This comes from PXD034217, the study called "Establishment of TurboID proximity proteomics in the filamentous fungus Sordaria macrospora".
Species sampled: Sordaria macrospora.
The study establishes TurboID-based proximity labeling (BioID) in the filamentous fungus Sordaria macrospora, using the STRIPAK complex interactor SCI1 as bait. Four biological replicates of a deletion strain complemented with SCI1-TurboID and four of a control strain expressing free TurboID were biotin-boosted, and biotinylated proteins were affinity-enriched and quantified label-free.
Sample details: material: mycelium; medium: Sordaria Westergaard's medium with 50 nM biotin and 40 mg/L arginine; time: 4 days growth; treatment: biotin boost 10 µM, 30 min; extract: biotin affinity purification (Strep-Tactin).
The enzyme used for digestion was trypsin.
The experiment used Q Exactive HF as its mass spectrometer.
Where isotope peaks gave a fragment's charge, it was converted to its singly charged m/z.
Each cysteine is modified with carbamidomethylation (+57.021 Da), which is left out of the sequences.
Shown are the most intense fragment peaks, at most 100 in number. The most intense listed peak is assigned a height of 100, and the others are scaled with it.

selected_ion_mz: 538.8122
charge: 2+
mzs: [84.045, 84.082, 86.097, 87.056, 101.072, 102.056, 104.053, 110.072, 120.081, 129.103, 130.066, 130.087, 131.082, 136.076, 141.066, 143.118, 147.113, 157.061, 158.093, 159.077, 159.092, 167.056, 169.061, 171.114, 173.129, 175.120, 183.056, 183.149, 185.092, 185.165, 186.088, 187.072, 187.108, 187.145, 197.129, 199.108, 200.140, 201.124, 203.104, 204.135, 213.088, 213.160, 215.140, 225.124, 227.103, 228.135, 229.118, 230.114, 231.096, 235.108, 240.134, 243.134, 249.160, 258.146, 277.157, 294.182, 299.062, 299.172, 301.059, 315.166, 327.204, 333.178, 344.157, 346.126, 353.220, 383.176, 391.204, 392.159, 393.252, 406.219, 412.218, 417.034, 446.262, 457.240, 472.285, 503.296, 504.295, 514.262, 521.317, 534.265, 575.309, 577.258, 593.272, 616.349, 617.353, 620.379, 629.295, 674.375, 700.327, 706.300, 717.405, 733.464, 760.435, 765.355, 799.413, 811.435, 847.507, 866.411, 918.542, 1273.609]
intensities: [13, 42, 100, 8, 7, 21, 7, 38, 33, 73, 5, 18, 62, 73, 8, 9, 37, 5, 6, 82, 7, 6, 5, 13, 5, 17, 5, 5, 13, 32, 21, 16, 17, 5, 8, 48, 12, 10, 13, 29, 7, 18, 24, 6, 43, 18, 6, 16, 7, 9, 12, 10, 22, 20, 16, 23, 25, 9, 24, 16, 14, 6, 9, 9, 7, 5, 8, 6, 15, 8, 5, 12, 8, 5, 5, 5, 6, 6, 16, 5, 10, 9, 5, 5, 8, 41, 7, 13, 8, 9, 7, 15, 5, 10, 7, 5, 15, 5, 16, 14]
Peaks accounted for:
- 84.045: immonium Q-NH3
- 84.082: immonium K-NH3
- 86.097: immonium L/I
- 87.056: immonium N
- 101.072: immonium Q
- 120.081: immonium F
- 129.103: y1-H2O
- 130.087: y1-NH3
- 131.082: a2
- 141.066: b2-H2O
- 147.113: y1
- 159.077: b2
- 230.114: b3
- 277.157: y2-NH3
- 294.182: y2
- 299.172: int. ANI
- 327.204: int. NIV
- 344.157: b4
- 393.252: y3
- 457.240: b5
- 503.296: y4-H2O
- 620.379: y5
- 733.464: y6
- 847.507: y7
- 918.542: y8
Top candidate: SAANIVQVFK 99%
Elemental formula: C49H81N13O14
Calculated monoisotopic mass: 1075.6026 Da
Mass error: +6.7 ppm
Observed mass: 1075.610 Da
Order not fixed by the main ion series: S1-A2, V6-Q7